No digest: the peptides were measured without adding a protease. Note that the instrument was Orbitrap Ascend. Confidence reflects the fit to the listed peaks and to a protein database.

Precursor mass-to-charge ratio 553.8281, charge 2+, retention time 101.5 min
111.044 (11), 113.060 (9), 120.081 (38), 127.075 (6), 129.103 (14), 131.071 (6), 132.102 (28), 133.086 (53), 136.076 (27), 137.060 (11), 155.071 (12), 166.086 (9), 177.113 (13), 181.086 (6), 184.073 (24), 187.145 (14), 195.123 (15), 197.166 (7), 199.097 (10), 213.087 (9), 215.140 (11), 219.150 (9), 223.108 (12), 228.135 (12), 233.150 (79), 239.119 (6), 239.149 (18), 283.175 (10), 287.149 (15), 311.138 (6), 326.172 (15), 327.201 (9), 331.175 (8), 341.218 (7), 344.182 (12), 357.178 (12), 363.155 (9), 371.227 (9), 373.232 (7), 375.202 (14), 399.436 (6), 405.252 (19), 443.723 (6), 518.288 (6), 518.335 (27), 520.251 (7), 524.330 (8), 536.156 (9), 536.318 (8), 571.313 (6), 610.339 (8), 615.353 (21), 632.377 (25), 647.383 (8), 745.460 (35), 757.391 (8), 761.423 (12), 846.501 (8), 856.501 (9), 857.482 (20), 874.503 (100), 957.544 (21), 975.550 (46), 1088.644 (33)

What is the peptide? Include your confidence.
KYLINLETL [99%]

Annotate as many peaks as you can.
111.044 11 unknown
113.060 9 unknown
120.081 38 unknown
127.075 6 unknown
129.103 14 unknown
131.071 6 unknown
132.102 28 y1
133.086 53 unknown
136.076 27 imm(Y)
137.060 11 unknown
155.071 12 unknown
166.086 9 unknown
177.113 13 unknown
181.086 6 unknown
184.073 24 unknown
187.145 14 unknown
195.123 15 unknown
197.166 7 unknown
199.097 10 unknown
213.087 9 unknown
215.140 11 y2-H2O
219.150 9 unknown
223.108 12 unknown
228.135 12 internal IN
233.150 79 y2
239.119 6 unknown
239.149 18 unknown
283.175 10 unknown
287.149 15 unknown
311.138 6 unknown
326.172 15 unknown
327.201 9 unknown
331.175 8 unknown
341.218 7 internal LIN
344.182 12 y3-H2O
357.178 12 internal NLE
363.155 9 unknown
371.227 9 unknown
373.232 7 b6(2+)
375.202 14 unknown
399.436 6 unknown
405.252 19 b3
443.723 6 unknown
518.288 6 unknown
518.335 27 b4
520.251 7 unknown
524.330 8 unknown
536.156 9 unknown
536.318 8 unknown
571.313 6 y5-H2O
610.339 8 unknown
615.353 21 b5-NH3
632.377 25 b5
647.383 8 unknown
745.460 35 b6
757.391 8 unknown
761.423 12 unknown
846.501 8 unknown
856.501 9 b7-H2O
857.482 20 b7-NH3
874.503 100 b7
957.544 21 b8-H2O
975.550 46 b8
1088.644 33 unknown

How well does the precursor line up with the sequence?
Error +3.0 ppm vs. calculated m/z 553.8264.